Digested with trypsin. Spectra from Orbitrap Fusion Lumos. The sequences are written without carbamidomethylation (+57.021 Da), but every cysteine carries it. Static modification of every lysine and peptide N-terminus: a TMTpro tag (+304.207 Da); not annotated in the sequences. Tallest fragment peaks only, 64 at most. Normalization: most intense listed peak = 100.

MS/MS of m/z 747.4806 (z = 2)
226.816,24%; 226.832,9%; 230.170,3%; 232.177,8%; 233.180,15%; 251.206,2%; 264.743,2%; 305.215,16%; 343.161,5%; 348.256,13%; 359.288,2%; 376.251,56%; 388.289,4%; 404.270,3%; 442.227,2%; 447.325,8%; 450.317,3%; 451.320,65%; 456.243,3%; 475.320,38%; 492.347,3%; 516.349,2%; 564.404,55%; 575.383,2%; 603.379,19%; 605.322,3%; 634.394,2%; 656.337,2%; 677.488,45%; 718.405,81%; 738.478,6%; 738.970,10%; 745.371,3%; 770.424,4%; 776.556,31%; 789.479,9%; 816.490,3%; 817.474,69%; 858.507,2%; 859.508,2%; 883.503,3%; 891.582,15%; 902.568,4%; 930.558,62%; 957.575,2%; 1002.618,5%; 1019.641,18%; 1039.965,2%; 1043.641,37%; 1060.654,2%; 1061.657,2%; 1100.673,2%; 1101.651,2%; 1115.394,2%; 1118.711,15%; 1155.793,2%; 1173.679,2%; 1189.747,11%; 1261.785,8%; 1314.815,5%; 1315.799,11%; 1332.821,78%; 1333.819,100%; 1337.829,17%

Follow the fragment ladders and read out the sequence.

A neutral mass of 1492.947 Da follows from the precursor at m/z 747.4806 with charge 2+.

From the C-terminus, the y series, with water plus one proton (19.018) as its origin:
y1 451.320: +432.302 = K(+304.21)
y2 564.404: +113.084 = L/I
y3 677.488: +113.084 = L/I
y4 776.556: +99.068 = V
y5 891.582: +115.026 = D
y6 1019.641: +128.059 = Q
y7 1118.711: +99.070 = V
How far from the last y ion to MH+? 375.24 = A with the terminal +304.21

b fragments, read from the N-terminus, starting with one proton (1.007):
b1 376.251: +375.244 = A with the terminal +304.21
b2 475.320: +99.069 = V
b3 603.379: +128.059 = Q
b4 718.405: +115.026 = D
b5 817.474: +99.069 = V
b6 930.558: +113.084 = L/I
b7 1043.641: +113.083 = L/I
Going from the last b ion to the whole peptide (MH+ minus water): 432.30 = K(+304.21)

This spectrum was matched to AVQDVILK, which has a computed mass of 1492.947 Da. The mass differences alone cannot distinguish L from I.

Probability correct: 0.99
Explained peaks:
305.22,tag ion
343.16,int(VQD)
348.26,a1
376.25,b1
442.23,int(VQDV)
447.33,a2
451.32,y1
456.24,int(QDVI)
475.32,b2
564.40,y2
575.38,a3
603.38,b3
677.49,y3
718.41,b4
738.48,precursor-H2O^2
738.97,precursor-NH3^2
776.56,y4
789.48,a5
817.47,b5
891.58,y5
902.57,a6
930.56,b6
1002.62,y6-NH3
1019.64,y6
1043.64,b7
1118.71,y7